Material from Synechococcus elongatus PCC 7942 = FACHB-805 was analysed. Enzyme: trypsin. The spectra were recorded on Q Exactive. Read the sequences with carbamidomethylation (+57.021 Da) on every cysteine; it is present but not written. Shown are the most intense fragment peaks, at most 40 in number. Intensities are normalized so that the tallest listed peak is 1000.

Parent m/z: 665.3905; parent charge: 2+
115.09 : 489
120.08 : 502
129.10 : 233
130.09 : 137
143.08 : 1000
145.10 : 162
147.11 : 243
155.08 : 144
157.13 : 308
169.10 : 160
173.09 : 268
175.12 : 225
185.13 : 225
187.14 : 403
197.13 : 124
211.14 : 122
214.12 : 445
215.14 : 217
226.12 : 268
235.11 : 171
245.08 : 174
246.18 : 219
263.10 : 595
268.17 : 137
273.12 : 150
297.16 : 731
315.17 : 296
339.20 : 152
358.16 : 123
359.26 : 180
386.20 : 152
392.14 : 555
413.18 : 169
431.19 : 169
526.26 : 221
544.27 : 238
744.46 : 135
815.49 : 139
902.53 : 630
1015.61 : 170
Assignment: AAATISANSALIVK
Confidence: 99%
Monoisotopic mass: 1328.7664 Da
Bonds covered: 9 of 13
From protein: Allophycocyanin beta chain (apcB, P06113)
Residues: 40-53
Protein's organism: Synechococcus sp.
Fragment annotation: 147.11: y1 +K; 246.18: y2 +V; 359.26: y3 +I; 744.46: y7; 815.49: y8 +A; 902.53: y9 +S; 1015.61: y10 +I; 143.08: b2 +AA; 214.12: b3 +A; 315.17: b4 +T; 129.10: y1-H2O; 130.09: y1-NH3; 297.16: b4-H2O; 115.09: a2; 145.10: internal-AT-CO; 155.08: internal-AT-H2O; 157.13: internal-AL-CO; 173.09: internal-AT; 185.13: internal-AL; 187.14: internal-TI-CO; 197.13: internal-TI-H2O; 215.14: internal-TI; 273.12: internal-SAN; 386.20: internal-ISAN